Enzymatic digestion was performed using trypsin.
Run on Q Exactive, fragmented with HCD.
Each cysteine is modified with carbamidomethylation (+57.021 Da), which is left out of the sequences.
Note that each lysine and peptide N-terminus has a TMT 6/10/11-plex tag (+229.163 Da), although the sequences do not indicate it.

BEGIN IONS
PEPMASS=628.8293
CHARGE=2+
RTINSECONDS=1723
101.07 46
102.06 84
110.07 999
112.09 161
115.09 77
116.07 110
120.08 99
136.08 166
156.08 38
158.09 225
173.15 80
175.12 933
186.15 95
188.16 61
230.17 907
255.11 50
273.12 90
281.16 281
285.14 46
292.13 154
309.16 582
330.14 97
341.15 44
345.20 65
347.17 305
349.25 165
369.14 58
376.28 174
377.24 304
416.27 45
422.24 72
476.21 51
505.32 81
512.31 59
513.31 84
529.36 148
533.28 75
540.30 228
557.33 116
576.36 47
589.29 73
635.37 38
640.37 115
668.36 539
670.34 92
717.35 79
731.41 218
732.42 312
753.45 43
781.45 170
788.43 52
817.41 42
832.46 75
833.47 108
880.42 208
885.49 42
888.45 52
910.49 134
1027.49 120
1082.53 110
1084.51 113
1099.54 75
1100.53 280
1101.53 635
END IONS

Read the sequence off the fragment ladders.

The precursor ion (m/z 628.8293, charge 2+) has a neutral mass of 1255.644 Da.

Starting from water plus a proton (19.018), the y series reads from the C-terminus:
y1 175.12: +156.10 = R
y3 347.17: +172.05 = a gap that could be D + G
y4 476.21: +129.04 = E
y5 589.29: +113.08 = L/I
y6 717.35: +128.06 = Q
y7 880.42: +163.07 = Y
Intact peptide (MH+) less the final y ion: 376.23 = F with the terminal +229.16

The b-ion series, read from the N-terminus, with a start of 1.007 (one proton):
b1 377.24: +376.23 = F with the terminal +229.16
b2 540.30: +163.06 = Y
b3 668.36: +128.06 = Q
b4 781.45: +113.09 = L/I
b5 910.49: +129.04 = E
b7 1082.53: +172.04 = a gap that could be D + G
Remaining mass between the last b ion and MH+ - H2O: 156.11 = R

Partial sequence: FYQLE<gap 172.04>R. Any L could be I.

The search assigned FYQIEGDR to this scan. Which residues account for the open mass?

172.04 Da is GD, whose residues add up to 172.048.
Peptide mass: 1255.640 Da (calculated).

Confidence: 0.99
Assigned peaks:
101.07 imm(Q)
102.06 imm(E)
112.09 imm(R-17)
120.08 imm(F)
136.08 imm(Y)
158.09 y1-17
175.12 y1
230.17 intact tag
273.12 y2-17
330.14 y3-17
347.17 y3
349.25 a1
377.24 b1
476.21 y4
512.31 a2
540.30 b2
589.29 y5
640.37 a3
668.36 b3
717.35 y6
753.45 a4
781.45 b4
880.42 y7
910.49 b5
1082.53 b7